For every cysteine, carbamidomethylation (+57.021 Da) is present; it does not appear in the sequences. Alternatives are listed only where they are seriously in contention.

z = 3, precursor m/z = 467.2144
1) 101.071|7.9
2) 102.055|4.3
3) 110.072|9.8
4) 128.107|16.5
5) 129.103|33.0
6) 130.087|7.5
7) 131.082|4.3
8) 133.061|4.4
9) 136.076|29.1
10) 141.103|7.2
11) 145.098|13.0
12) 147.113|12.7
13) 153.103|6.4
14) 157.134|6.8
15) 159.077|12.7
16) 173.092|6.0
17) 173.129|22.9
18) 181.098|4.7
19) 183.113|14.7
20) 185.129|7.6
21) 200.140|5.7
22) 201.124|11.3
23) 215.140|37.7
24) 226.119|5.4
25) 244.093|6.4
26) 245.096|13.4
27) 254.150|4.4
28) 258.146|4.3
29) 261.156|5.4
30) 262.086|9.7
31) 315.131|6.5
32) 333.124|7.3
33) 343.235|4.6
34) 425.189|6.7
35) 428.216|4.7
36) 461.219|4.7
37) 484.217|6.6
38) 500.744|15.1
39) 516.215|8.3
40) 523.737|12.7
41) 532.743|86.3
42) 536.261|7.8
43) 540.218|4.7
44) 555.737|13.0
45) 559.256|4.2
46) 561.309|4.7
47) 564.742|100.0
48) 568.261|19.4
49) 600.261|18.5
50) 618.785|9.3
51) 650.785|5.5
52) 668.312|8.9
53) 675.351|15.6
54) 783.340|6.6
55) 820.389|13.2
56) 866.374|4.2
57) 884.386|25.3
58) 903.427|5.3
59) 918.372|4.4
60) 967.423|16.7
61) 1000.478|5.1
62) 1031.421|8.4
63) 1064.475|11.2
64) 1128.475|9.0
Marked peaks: y1-18 at 129.103, y1-17 at 130.087, y1 at 147.113, a2 at 173.129, b2-18 at 183.113, b2 at 201.124, b3-18 at 254.150, y3 at 425.189, y8-64^2 at 484.217, y8^2 at 516.215, y9-64^2 at 532.743, y4 at 540.218, y9-18^2 at 555.737, y9^2 at 564.742, y10-64^2 at 568.261, y10^2 at 600.261, y11-64^2 at 618.785, y11^2 at 650.785, y5 at 668.312, y6 at 783.340, y7-64 at 820.389, y7-18 at 866.374, y7 at 884.386, y8-64 at 967.423, y8 at 1031.421, y9-64 at 1064.475, y9 at 1128.475
Match: VTAPM(ox)TDKDMM(ox)K [possible]; alternatively VTAPM(ox)TDKDM(ox)MK [possible]

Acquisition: The sample is from Borreliella burgdorferi. Recorded for this sample: run type: fraction series; strain: B31-5A4; extract: total proteome, high pH reversed-phase fractionation; fraction: fraction 12.